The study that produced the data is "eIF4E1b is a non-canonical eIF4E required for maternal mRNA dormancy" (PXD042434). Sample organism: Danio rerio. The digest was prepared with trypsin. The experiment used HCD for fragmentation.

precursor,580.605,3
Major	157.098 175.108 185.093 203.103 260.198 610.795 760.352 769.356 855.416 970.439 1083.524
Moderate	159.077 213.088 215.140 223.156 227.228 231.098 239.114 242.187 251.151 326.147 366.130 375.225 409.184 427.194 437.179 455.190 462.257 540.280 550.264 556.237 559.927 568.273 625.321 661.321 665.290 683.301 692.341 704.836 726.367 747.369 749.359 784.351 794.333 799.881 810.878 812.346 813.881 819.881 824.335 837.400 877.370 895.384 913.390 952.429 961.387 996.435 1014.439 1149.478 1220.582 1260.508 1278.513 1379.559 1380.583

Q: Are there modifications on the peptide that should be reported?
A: Yes; deamidation on N8.

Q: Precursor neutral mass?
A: 1738.793 Da. Working: subtract the proton mass 1.00728 from the m/z, then multiply by 3.

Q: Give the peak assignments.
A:
mz,ion
260.198,y_2 +LK
375.225,y_3 +D
462.257,y_4 +S
625.321,y_5 +Y
726.367,y_6 +T
855.416,y_7 +E
970.439,y_8 +N[Deamidated]
1083.524,y_9 +I
1220.582,y_10 +H
610.795,y_10++
661.321,y_11++ +T
704.836,y_12++ +S
769.356,y_13++ +E
819.881,y_14++ +T
203.103,b_2 +TT
1014.439,b_9
683.301,b_12++ +TYS
242.187,y_2-H2O
837.400,y_7-H2O
952.429,y_8-H2O
760.352,y_13-H2O++
810.878,y_14-H2O++
185.093,b_2-H2O
996.435,b_9-H2O
175.108,a_2
213.088,int. TE-H2O
223.156,int. HI-CO
231.098,int. TE
239.114,int. TH
251.151,int. HI
326.147,int. STH
366.130,int. YSD
455.190,int. ESTH

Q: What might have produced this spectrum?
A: TTESTHIN[Deamidated]ETYSDLK
Probability correct: 0.99
Alternative assignments: none

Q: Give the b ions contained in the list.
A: b2, b9 and b12.